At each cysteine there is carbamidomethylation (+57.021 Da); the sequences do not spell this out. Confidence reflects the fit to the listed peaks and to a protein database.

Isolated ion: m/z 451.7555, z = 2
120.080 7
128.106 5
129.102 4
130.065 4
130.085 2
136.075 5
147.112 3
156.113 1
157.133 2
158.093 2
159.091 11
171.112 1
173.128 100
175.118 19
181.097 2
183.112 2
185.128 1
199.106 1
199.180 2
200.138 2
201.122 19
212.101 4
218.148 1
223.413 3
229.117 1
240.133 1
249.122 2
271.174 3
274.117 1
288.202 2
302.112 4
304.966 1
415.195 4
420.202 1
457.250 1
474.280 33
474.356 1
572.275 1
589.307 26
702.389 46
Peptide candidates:
* SLLDWLR 0.99
Modified residues: none | Elemental formula: C42H67N11O11 | Calculated monoisotopic mass: 901.5022 Da | Cleavages seen: 5 of 6 | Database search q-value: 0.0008 | Protein's organism: Mus musculus | Measured neutral mass: 901.496 Da
Assigned peaks: 173.128 [a2]; 702.389 [y5]; 474.280 [y3]; 589.307 [y4]; 175.118 [y1]; 201.122 [b2]; 159.091 [imm. W]; 302.112 [internal DW]; 415.195 [internal LDW]; 271.174 [y2-NH3]; 288.202 [y2]; 183.112 [b2-H2O]; 158.093 [y1-NH3]; 229.117 [internal LD]; 457.250 [y3-NH3]; 274.117 [internal DW-CO]; 572.275 [y4-NH3]

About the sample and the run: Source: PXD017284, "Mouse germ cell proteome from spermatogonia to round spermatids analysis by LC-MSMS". The origin of the sample is Mus musculus. Experimental condition: material: male germ cells; fraction: fraction 5. Cleaved with trypsin. Instrument and fragmentation method: Q Exactive HF, HCD.